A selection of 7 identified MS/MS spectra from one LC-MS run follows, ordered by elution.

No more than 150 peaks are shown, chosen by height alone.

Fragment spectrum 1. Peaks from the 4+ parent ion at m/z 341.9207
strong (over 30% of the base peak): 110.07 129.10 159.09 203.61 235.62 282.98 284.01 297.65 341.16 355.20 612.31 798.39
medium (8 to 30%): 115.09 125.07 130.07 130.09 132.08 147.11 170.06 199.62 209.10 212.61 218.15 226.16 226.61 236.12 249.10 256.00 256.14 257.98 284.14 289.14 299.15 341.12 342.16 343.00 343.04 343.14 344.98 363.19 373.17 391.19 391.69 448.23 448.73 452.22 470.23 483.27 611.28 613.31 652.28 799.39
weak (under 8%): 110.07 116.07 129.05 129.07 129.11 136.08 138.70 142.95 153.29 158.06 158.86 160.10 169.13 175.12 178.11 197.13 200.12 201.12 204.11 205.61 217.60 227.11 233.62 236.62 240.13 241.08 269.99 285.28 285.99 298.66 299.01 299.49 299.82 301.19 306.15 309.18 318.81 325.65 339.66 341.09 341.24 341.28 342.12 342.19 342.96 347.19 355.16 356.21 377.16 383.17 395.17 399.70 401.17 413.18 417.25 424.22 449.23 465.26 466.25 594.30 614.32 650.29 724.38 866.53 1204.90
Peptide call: PKEDPWEQHAK - very high
Formula: C61H89N17O19
Explained intensity: 56%
Organism: Homo sapiens
Peak identities: 235.62 b4^2; 129.10 y1-H2O; 159.09 immonium W; 612.31 y5; 355.20 b3; 297.65 y5-H2O^2; 110.07 immonium H; 798.39 y6; 448.23 y7^2; 470.23 b4; 799.39 y6 isotope; 226.61 b4-H2O^2; 226.16 b2; 448.73 y7^2 isotope; 299.15 y7^3; 391.19 y6-NH3^2; 218.15 y2; 236.12 b4^2 isotope; 373.17 KED internal; 147.11 y1; 209.10 HA internal; 130.09 y1-NH3; 284.14 b5^2; 613.31 y5 isotope; 452.22 b4-H2O; 483.27 y4; 391.69 y6-NH3^2 isotope; 227.11 b4-H2O^2 isotope; 449.23 y7^2 2nd isotope; 299.49 y7^3 isotope; 355.16 KED-H2O internal; 399.70 y6^2; 594.30 y5-H2O; 233.62 y4-NH3^2; 395.17 EQH internal; 413.18 PWE internal; 465.26 y4-H2O; 377.16 EQH-H2O internal; 236.62 b4^2 2nd isotope; 614.32 y5 2nd isotope; 299.82 y7^3 2nd isotope; 178.11 y3^2; 383.17 b9^3; 201.12 y2-NH3; 160.10 immonium W isotope

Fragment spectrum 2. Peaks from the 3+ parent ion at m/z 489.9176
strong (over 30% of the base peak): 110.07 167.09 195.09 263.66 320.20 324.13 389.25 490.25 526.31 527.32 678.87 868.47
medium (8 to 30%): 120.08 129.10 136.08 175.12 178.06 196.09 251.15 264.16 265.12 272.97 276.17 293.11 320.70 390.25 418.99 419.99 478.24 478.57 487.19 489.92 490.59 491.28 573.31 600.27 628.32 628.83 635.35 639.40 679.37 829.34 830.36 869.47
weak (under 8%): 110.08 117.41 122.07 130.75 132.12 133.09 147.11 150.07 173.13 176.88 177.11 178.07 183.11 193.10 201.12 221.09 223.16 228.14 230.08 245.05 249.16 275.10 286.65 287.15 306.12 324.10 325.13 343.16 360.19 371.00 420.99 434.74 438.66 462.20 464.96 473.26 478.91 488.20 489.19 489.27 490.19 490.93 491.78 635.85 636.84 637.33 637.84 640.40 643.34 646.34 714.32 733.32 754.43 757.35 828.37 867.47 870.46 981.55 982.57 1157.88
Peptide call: GHEYINN(deam)IHLTR - very high
Formula: C64H98N20O20
Explained intensity: 61%
Organism: Homo sapiens
Peak identities: 195.09 b2; 526.31 y4; 389.25 y3; 263.66 y4^2; 110.07 immonium H; 868.47 y7; 320.20 y5^2; 527.32 y4 isotope; 167.09 a2; 324.13 b3; 136.08 immonium Y; 265.12 EY-CO internal; 487.19 b4; 489.92 precursor^3; 276.17 y2; 293.11 EY internal; 639.40 y5; 264.16 y4^2 isotope; 390.25 y3 isotope; 869.47 y7 isotope; 251.15 IH internal; 320.70 y5^2 isotope; 600.27 b5; 175.12 y1; 196.09 b2 isotope; 628.32 y10-H2O^2; 640.40 y5 isotope; 488.20 b4 isotope; 637.84 y10^2 isotope; 981.55 y8; 306.12 b3-H2O; 637.33 y10^2; 343.16 INN(deam) internal; 325.13 b3 isotope; 714.32 b6; 434.74 y7^2; 230.08 NN(deam) internal; 275.10 EY-H2O internal; 223.16 IH-CO internal; 228.14 IN internal

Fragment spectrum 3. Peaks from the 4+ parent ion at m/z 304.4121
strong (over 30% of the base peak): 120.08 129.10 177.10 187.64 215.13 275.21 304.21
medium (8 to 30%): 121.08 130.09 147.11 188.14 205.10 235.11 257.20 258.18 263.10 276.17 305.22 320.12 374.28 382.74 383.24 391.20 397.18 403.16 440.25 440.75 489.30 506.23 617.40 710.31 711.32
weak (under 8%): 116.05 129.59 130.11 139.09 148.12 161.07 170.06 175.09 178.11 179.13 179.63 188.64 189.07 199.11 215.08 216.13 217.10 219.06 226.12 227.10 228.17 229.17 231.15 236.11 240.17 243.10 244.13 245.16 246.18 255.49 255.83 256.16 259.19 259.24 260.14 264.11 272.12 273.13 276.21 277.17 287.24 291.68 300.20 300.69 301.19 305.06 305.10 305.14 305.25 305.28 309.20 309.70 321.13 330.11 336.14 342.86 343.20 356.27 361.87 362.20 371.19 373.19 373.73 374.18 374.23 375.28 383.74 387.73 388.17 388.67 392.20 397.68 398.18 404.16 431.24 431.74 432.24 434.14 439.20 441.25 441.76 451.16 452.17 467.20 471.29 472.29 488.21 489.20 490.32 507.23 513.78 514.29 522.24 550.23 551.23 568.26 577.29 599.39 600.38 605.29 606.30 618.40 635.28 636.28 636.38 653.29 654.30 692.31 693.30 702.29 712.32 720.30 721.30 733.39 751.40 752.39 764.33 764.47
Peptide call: MGFDFKDVKK - very high
Formula: C56H87N13O15S
Explained intensity: 73%
Organism: Homo sapiens
Peak identities: 187.64 y3^2; 120.08 immonium F; 129.10 y1-H2O; 177.10 GF-CO internal; 275.21 y2; 147.11 y1; 440.25 y7^2; 391.20 DFK internal; 188.14 y3^2 isotope; 382.74 y6^2; 235.11 FD-CO internal; 130.09 y1-NH3; 489.30 y4; 506.23 DFKD internal; 440.75 y7^2 isotope; 276.17 FK internal; 320.12 GFD internal; 383.24 y6^2 isotope; 257.20 y2-H2O; 617.40 y5; 205.10 GF internal; 121.08 immonium F isotope; 258.18 y2-NH3; 263.10 FD internal; 374.28 y3; 178.11 GF-CO internal isotope; 189.07 b2; 276.21 y2 isotope; 343.20 KDV internal; 392.20 DFK internal isotope; 130.11 y1-H2O isotope; 244.13 KD internal; 471.29 y4-H2O; 255.49 y6^3; 441.25 y7^2 2nd isotope; 309.20 y5^2; 507.23 DFKD internal isotope; 431.74 y7-NH3^2; 300.69 y5-NH3^2; 342.86 y8^3; 431.24 y7-H2O^2; 618.40 y5 isotope; 228.17 VK internal; 179.13 y3-NH3^2; 373.73 y6-H2O^2; 451.16 b4; 432.24 y7-NH3^2 isotope; 188.64 y3^2 2nd isotope; 514.29 y8^2 isotope; 336.14 b3; 236.11 FD-CO internal isotope; 513.78 y8^2; 161.07 a2; 383.74 y6^2 2nd isotope; 277.17 FK internal isotope; 255.83 y6^3 isotope; 467.20 GFDF internal; 321.13 GFD internal isotope; 764.47 y6; 256.16 y6^3 2nd isotope; 148.12 y1 isotope; 309.70 y5^2 isotope; 441.76 y7^2 3rd isotope; 301.19 y5-NH3^2 isotope; 264.11 FD internal isotope; 361.87 y9^3; 245.16 y4^2; 599.39 y5-H2O; 129.59 y2-NH3^2; 300.20 y5-H2O^2; 452.17 b4 isotope; 356.27 y3-H2O; 179.63 y3-NH3^2 isotope; 362.20 y9^3 isotope; 375.28 y3 isotope; 259.19 y2-NH3 isotope; 229.17 VK internal isotope

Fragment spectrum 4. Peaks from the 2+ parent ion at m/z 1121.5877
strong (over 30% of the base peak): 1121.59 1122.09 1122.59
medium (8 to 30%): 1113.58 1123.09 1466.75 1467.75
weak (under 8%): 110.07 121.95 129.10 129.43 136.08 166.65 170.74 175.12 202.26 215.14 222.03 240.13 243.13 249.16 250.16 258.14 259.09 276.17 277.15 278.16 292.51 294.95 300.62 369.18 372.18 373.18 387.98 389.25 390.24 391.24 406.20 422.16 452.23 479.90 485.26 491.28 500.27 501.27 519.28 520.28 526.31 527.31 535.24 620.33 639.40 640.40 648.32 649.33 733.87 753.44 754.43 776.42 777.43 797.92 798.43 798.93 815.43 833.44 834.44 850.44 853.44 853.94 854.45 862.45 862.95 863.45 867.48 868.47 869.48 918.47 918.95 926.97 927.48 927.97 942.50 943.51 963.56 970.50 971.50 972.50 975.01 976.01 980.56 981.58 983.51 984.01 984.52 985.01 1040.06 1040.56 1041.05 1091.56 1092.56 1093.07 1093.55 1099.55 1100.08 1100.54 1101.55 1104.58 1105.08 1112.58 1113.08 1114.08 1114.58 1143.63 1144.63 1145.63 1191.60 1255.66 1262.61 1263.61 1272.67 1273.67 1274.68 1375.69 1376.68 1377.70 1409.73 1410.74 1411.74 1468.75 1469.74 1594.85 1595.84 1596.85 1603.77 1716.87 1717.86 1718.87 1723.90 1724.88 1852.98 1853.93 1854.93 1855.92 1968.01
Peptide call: YLLEEKGHEYINNIHLTR - very high
Formula: C101H156N28O30
Explained intensity: 95%
Organism: Homo sapiens
Peak identities: 1122.09 precursor^2 isotope; 1122.59 precursor^2 2nd isotope; 1121.59 precursor^2; 1123.09 precursor^2 3rd isotope; 1467.75 y12 isotope; 1113.58 precursor-NH3^2 isotope; 1466.75 y12; 1113.08 precursor-NH3^2; 1114.08 precursor-NH3^2 2nd isotope; 1272.67 y10; 526.31 y4; 1143.63 y9; 867.48 y7; 1409.73 y11; 277.15 b2; 1144.63 y9 isotope; 1273.67 y10 isotope; 1410.74 y11 isotope; 1468.75 y12 2nd isotope; 797.92 y13^2; 984.01 y16^2 isotope; 983.51 y16^2; 798.43 y13^2 isotope; 1099.55 b9; 389.25 y3; 1114.58 precursor-NH3^2 3rd isotope; 980.56 y8; 984.52 y16^2 2nd isotope; 1112.58 precursor-H2O^2; 249.16 a2; 175.12 y1; 276.17 y2; 862.95 y14^2 isotope; 798.93 y13^2 2nd isotope; 833.44 b7; 862.45 y14^2; 927.48 y15^2 isotope; 970.50 b8; 926.97 y15^2; 648.32 b5; 372.18 LEE internal; 971.50 b8 isotope; 243.13 LE internal; 863.45 y14^2 2nd isotope; 1717.86 b14 isotope; 1594.85 y13; 1262.61 b10; 390.24 b3; 519.28 b4; 240.13 EK-H2O internal; 942.50 a8; 1274.68 y10 2nd isotope; 1853.93 b15; 1375.69 b11; 776.42 b6; 853.44 y14-H2O^2; 527.31 y4 isotope; 639.40 y5; 1145.63 y9 2nd isotope; 1716.87 b14; 1411.74 y11 2nd isotope; 815.43 b7-H2O; 834.44 b7 isotope; 1723.90 y14; 777.43 b6 isotope; 1376.68 b11 isotope; 1855.92 b15 2nd isotope; 1854.93 b15 isotope; 1263.61 b10 isotope; 753.44 y6; 943.51 a8 isotope; 985.01 y16^2 3rd isotope; 136.08 immonium Y; 1603.77 b13; 972.50 b8 2nd isotope; 278.16 b2 isotope; 649.33 b5 isotope; 1718.87 b14 2nd isotope; 640.40 y5 isotope; 918.47 b15-H2O^2; 520.28 b4 isotope; 485.26 LLEE internal; 620.33 a5; 733.87 y12^2; 406.20 EYI internal; 918.95 b15-NH3^2; 853.94 y14-H2O^2 isotope; 1040.06 y17^2; 850.44 y7-NH3; 975.01 b16-H2O^2; 452.23 EKGH internal; 501.27 b4-H2O; 1255.66 y10-NH3; 391.24 b3 isotope; 215.14 LT internal; 110.07 immonium H; 500.27 LEEK internal; 259.09 EE internal; 373.18 LEE internal isotope; 258.14 EK internal; 250.16 a2 isotope

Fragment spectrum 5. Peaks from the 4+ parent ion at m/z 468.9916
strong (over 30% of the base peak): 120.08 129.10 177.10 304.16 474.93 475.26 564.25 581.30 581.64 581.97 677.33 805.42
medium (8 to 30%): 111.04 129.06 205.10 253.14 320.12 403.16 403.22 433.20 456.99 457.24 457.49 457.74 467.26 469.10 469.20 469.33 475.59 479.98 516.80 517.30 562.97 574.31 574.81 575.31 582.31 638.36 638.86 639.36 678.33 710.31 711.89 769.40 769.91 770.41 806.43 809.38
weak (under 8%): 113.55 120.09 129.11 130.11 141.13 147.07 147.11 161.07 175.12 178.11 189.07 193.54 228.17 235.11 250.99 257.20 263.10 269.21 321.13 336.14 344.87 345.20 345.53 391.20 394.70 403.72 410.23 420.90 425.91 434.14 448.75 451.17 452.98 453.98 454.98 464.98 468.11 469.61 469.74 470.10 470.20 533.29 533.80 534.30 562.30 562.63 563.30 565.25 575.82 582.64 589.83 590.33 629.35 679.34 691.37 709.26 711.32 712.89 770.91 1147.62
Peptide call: MGFDFKDVKKIMEER - very high
Formula: C83H133N21O24S2
Explained intensity: 69%
Organism: Homo sapiens
Peak identities: 581.30 y14^3; 581.64 y14^3 isotope; 581.97 y14^3 2nd isotope; 564.25 y4; 677.33 y5; 120.08 immonium F; 177.10 GF-CO internal; 474.93 y11^3; 475.26 y11^3 isotope; 805.42 y6; 304.16 y2; 582.31 y14^3 3rd isotope; 769.91 y12^2 isotope; 678.33 y5 isotope; 475.59 y11^3 2nd isotope; 769.40 y12^2; 770.41 y12^2 2nd isotope; 574.81 y9^2 isotope; 403.22 y6^2; 806.43 y6 isotope; 574.31 y9^2; 516.80 y8^2; 320.12 GFD internal; 575.31 y9^2 2nd isotope; 433.20 y3; 639.36 y10^2 2nd isotope; 711.89 y11^2; 467.26 y7^2; 638.36 y10^2; 205.10 GF internal; 638.86 y10^2 isotope; 679.34 y5 2nd isotope; 175.12 y1; 263.10 FD internal; 228.17 VK internal; 562.63 y13^3 isotope; 562.30 y13^3; 565.25 y4 isotope; 178.11 GF-CO internal isotope; 257.20 KK internal; 575.82 y9^2 3rd isotope; 344.87 y8^3; 403.72 y6^2 isotope; 189.07 b2; 451.17 b4; 1147.62 y9; 770.91 y12^2 3rd isotope; 629.35 y10-H2O^2; 235.11 FD-CO internal; 425.91 y10^3; 321.13 GFD internal isotope; 336.14 b3; 394.70 y6-NH3^2; 391.20 DFK internal; 161.07 a2

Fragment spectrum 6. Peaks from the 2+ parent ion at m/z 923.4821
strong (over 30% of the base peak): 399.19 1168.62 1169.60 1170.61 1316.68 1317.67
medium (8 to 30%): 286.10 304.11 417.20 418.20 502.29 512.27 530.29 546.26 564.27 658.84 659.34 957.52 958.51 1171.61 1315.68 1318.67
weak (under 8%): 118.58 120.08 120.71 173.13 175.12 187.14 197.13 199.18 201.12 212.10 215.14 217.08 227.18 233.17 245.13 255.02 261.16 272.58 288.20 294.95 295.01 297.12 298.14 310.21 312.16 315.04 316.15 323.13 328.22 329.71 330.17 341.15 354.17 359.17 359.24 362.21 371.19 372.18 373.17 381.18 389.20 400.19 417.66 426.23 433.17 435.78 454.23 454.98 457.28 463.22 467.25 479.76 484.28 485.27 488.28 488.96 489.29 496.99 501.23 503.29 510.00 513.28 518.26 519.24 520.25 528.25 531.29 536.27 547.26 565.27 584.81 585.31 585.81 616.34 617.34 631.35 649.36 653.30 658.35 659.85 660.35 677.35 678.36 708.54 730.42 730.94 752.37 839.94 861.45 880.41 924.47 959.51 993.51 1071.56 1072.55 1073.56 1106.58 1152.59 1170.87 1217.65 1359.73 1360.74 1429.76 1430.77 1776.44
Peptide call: ISDTIFPNPMLQ(deam)EAIR - high
Formula: C82H132N20O26S
Explained intensity: 73%
Organism: Homo sapiens
Peak identities: 1169.60 y10; 1170.61 y10 isotope; 1316.68 y11; 1317.67 y11 isotope; 399.19 b4-H2O; 417.20 b4; 958.51 y8; 1171.61 y10 2nd isotope; 659.34 b6-H2O; 1318.67 y11 2nd isotope; 286.10 SDT-H2O internal; 658.84 y11^2; 512.27 b5-H2O; 304.11 SDT internal; 530.29 b5; 418.20 b4 isotope; 502.29 a5; 1072.55 y9; 959.51 y8 isotope; 585.31 y10^2; 1429.76 y12; 215.14 TI internal; 1073.56 y9 isotope; 1430.77 y12 isotope; 212.10 PN internal; 316.15 b3; 677.35 b6; 261.16 IF internal; 400.19 b4-H2O isotope; 488.28 y4; 201.12 b2; 359.24 y3; 217.08 DT internal; 660.35 b6-H2O isotope; 175.12 y1; 312.16 DTI-H2O internal; 359.17 FPN internal; 389.20 a4; 298.14 b3-H2O; 362.21 TIF internal; 585.81 y10^2 isotope; 233.17 IF-CO internal; 503.29 a5 isotope; 120.08 immonium F; 1152.59 y10-NH3; 479.76 y8^2; 649.36 a6; 513.28 b5-H2O isotope; 531.29 b5 isotope; 678.36 b6 isotope; 489.29 y4 isotope; 730.42 y6; 187.14 TI-CO internal; 354.17 LQ(deam)E-H2O internal; 372.18 LQ(deam)E internal; 861.45 y7; 245.13 FP internal; 197.13 TI-H2O internal; 330.17 DTI internal; 288.20 y2; 173.13 a2

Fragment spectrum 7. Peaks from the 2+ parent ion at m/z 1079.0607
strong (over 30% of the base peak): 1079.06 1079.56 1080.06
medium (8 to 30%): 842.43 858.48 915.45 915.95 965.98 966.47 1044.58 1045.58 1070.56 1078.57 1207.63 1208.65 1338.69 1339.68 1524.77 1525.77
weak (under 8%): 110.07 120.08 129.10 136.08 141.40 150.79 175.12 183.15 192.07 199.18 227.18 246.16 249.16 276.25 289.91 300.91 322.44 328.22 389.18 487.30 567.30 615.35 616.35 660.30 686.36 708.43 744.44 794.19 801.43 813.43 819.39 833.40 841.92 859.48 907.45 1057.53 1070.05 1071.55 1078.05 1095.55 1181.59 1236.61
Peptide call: LITFGTWMYSVNKEQLAR - very high
Formula: C99H153N25O27S
Explained intensity: 78%
Organism: Homo sapiens
Peak identities: 1079.56 precursor^2 isotope; 1079.06 precursor^2; 1080.06 precursor^2 2nd isotope; 1207.63 y10; 966.47 y16^2 isotope; 965.98 y16^2; 1338.69 y11; 1044.58 y9; 1525.77 y12 isotope; 1524.77 y12; 915.45 y15^2; 858.48 y7; 1070.56 precursor-NH3^2; 915.95 y15^2 isotope; 1045.58 y9 isotope; 859.48 y7 isotope; 136.08 immonium Y; 744.44 y6; 1095.55 b9-H2O; 120.08 immonium F; 616.35 y5; 227.18 b2; 833.40 y14-NH3^2; 199.18 a2; 801.43 b7-H2O; 328.22 b3; 175.12 y1; 487.30 y4; 1070.05 precursor-H2O^2; 246.16 y2; 841.92 y14^2; 615.35 b6-H2O

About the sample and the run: The biological material was derived from Homo sapiens. For digestion, trypsin was used. Ions fragmented via HCD.